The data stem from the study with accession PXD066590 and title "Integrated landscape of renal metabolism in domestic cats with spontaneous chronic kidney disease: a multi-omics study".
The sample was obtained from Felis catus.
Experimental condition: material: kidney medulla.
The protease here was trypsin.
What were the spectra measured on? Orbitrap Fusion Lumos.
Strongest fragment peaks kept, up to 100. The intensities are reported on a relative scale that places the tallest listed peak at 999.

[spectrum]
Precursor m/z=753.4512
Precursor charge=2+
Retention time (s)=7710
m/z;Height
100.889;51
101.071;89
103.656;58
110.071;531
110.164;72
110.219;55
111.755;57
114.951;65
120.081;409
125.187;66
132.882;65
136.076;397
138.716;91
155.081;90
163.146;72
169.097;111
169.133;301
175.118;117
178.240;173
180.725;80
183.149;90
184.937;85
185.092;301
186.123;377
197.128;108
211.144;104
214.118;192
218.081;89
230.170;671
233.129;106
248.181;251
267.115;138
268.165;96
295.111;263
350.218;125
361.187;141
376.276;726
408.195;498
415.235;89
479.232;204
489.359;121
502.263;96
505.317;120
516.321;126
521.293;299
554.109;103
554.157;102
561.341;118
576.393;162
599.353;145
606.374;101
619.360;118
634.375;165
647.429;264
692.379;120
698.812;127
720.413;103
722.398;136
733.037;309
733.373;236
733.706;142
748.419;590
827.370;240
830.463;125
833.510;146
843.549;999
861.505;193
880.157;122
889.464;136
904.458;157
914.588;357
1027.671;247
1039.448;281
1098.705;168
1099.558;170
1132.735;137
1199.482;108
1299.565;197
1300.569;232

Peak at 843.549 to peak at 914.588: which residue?
The peaks are 71.039 apart, matching alanine (A) with residue mass 71.037.

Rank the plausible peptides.
- M(ox)FLALAPVASIK(tmt) (confidence 0.99)

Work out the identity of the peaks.
y1 (376.276) | y2 (489.359) | y3 (576.393) | y4 (647.429) | y6 (843.549) | y7 (914.588) | y8 (1027.671) | y9 (1098.705) | b2 (295.111) | b3 (408.195) | b4 (479.232) | b4-CH4SO (415.235) | b6-CH4SO (599.353) | a2 (267.115) | int APV (268.165) | immonium F (120.081) | intact tag (230.170)

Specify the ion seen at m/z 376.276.
m/z 376.276: y1, the last residue (K), charge 1+.

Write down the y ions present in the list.
y1, y2, y3, y4, y6, y7, y8 and y9.